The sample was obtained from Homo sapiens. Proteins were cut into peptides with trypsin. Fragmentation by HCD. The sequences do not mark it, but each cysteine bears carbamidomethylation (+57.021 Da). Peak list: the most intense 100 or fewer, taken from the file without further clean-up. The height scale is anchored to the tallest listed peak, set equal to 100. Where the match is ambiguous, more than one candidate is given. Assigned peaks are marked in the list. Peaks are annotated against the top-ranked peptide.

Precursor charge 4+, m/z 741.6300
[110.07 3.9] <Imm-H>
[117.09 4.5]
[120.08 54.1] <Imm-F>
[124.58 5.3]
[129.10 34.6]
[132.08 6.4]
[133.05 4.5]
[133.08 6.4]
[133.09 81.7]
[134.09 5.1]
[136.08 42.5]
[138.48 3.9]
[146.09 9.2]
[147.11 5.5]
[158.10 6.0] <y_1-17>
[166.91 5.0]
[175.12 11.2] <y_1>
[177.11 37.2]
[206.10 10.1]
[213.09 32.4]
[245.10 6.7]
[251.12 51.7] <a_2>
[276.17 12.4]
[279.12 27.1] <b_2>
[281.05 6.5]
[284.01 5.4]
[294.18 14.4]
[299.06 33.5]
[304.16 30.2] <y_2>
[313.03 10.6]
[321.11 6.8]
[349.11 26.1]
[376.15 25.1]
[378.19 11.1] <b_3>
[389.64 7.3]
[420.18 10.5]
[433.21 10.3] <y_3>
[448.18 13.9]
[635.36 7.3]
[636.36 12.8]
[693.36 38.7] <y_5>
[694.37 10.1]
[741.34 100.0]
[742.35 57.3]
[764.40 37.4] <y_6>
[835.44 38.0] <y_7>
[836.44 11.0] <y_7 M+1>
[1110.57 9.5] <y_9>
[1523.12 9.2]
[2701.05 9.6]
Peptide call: MFVFKITTTKQQDHFFQAAFLEER selected as M+1
Confidence: 50%
Other contenders: MFVFKITTTKQQ[Deamidated]DHFFQAAFLEER (20%); MFVFKITTTKQ[Deamidated]QDHFFQAAFLEER (15%)
Protein: Pleckstrin (PLEK, P08567)
Position in protein: 66-89
Organism: Homo sapiens
Measured neutral mass: 2962.491 Da (M+1 peak)